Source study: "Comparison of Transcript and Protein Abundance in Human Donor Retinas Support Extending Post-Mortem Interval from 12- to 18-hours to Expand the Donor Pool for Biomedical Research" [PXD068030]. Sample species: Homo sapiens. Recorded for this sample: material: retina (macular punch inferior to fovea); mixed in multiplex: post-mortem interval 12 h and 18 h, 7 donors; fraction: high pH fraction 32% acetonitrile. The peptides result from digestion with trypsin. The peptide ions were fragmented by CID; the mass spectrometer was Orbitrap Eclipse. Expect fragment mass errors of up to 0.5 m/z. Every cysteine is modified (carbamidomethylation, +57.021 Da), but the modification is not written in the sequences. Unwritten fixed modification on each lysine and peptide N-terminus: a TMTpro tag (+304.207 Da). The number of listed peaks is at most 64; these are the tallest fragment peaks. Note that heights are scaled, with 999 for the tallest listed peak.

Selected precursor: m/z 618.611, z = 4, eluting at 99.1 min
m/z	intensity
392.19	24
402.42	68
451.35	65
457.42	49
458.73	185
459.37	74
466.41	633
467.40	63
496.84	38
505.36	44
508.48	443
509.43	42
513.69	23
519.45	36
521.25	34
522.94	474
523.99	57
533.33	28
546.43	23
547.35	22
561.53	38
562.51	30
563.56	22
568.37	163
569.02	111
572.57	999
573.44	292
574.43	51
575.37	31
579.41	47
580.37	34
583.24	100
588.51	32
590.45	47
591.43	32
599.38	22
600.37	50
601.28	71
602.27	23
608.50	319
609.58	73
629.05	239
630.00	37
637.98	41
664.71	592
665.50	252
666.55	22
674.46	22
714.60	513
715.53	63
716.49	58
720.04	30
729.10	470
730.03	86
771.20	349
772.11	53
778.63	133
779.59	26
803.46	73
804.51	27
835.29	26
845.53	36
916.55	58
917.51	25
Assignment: QIQELVEAIVLPMN[Deamidated]HK
Match probability: 75%
Other candidates: something else 25%
Neutral mass: 2470.415 Da
Peak labels:
572.57 → y_7++
466.41 → y_5++
664.71 → y_9++ or b_9++
714.60 → b_10++
522.94 → y_6++
729.10 → y_10++
508.48 → b_6++
771.20 → b_11++
608.50 → b_8++
629.05 → y_8++
458.73 → b_5++
778.63 → y_11++
803.46 → b_4
451.35 → y_1
916.55 → b_5
588.51 → y_2
804.51 → b_4 isotope
917.51 → b_5 isotope
546.43 → b_2
674.46 → b_3